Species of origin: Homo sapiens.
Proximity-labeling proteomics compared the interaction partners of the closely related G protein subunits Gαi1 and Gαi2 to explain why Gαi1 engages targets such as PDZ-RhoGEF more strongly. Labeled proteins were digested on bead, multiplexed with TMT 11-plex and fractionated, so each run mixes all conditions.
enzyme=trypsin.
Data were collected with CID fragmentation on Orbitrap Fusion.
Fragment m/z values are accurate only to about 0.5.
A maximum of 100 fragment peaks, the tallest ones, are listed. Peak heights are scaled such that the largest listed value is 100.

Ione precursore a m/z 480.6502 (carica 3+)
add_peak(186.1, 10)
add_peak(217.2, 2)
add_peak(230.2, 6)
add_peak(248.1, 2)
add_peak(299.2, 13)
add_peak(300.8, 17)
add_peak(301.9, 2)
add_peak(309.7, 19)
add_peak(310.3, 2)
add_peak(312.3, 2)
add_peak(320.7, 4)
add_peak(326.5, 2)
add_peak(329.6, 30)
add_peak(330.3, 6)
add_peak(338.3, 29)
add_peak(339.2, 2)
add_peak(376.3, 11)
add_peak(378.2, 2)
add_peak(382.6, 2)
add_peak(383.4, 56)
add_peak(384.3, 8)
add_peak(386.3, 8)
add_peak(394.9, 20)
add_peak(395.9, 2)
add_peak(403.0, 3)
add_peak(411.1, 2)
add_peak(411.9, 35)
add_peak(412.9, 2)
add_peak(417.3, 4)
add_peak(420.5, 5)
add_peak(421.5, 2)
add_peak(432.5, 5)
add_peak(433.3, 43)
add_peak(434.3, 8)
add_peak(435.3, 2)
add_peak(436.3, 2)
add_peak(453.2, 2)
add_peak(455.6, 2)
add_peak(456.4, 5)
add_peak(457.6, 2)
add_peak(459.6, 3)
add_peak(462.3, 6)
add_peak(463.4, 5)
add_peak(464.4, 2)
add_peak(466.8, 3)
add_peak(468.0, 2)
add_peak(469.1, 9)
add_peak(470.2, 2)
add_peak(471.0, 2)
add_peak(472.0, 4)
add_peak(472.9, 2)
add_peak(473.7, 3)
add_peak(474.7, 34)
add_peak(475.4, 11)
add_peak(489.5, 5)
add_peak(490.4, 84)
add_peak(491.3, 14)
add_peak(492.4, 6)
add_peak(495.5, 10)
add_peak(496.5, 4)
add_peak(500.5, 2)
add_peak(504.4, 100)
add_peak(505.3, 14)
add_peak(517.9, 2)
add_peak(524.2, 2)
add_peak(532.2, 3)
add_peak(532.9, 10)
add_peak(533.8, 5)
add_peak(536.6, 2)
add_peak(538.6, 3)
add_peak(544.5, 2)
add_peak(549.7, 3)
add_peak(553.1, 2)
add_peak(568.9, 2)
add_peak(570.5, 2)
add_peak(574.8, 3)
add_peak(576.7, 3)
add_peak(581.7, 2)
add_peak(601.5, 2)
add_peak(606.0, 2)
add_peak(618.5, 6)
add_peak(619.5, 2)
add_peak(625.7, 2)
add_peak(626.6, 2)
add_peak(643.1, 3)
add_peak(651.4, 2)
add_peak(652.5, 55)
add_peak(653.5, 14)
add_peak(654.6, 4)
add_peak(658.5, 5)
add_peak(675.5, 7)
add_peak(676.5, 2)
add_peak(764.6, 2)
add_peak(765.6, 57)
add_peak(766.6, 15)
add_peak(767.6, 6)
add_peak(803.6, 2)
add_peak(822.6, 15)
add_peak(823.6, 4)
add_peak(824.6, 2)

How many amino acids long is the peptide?
It contains 10 residues.

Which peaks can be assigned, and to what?
504.4 b8++
490.4 y3
765.6 b5
383.4 b5++
652.5 b4
433.3 y2
411.9 b6++
474.7 prec-H2O+++
338.3 y5++
394.9 y6++
309.7 y4++
822.6 b6
766.6 b5 M+1
653.5 b4 M+1
491.3 y3 M+1
376.3 y1
532.9 b9++
495.5 b8-H2O++
434.3 y2 M+1
675.5 y5
618.5 y4
456.4 b2
823.6 b6 M+1
619.5 y4 M+1
676.5 y5 M+1

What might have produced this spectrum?
(+229.16)-IIPVIGQGGK(+229.16), probability 99%